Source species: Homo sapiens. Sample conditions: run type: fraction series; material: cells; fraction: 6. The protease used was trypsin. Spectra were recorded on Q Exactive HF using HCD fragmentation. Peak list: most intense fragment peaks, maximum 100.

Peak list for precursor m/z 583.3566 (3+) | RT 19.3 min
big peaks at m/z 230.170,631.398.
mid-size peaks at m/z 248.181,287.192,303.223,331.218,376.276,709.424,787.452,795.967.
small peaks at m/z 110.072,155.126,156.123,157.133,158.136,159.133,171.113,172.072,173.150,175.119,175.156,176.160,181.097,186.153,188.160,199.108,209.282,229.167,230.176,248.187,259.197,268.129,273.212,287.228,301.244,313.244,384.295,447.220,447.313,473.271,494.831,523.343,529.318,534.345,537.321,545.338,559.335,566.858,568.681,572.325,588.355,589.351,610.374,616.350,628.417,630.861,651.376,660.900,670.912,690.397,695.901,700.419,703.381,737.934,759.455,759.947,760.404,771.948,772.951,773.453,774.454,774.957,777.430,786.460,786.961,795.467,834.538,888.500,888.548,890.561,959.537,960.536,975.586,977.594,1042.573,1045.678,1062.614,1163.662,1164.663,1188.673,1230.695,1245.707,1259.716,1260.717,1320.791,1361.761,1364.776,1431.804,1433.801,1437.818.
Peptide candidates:
#1 [+229.1629]-TPTSSGK[+229.1629]PSAK[+229.1629] (99%)
Modifications: a TMT 6/10/11-plex tag on the N-terminus, a TMT 6/10/11-plex tag on K7 and a TMT 6/10/11-plex tag on K11 | Monoisotopic mass: 1747.0448 Da | Mass error: +1.8 ppm | Share of listed intensity explained: 54% | Backbone bonds with an ion: 10 of 10 | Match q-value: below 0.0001 | Protein match: DNA topoisomerase 2-beta (TOP2B, Q02880) | Order not shown by the fragments: none
Peaks accounted for:
  230.170 whole tag
  631.398 y4
  331.218 b1
  303.223 a1
  709.424 y10++
  376.276 y1
  787.452 int PTSSGK[+229.1629]
  447.313 y2
  534.345 y3
  610.374 y8++
  559.335 b7++
  566.858 y7++
  523.343 y6++
  660.900 y9++
  616.350 b4
  529.318 b3
  589.351 int SSGK[+229.1629]
  651.376 b9++
  1045.678 y6
  703.381 b5
  494.831 y5++
  760.404 b6
  588.355 a4
  700.419 y10-H2O++
  1320.791 y9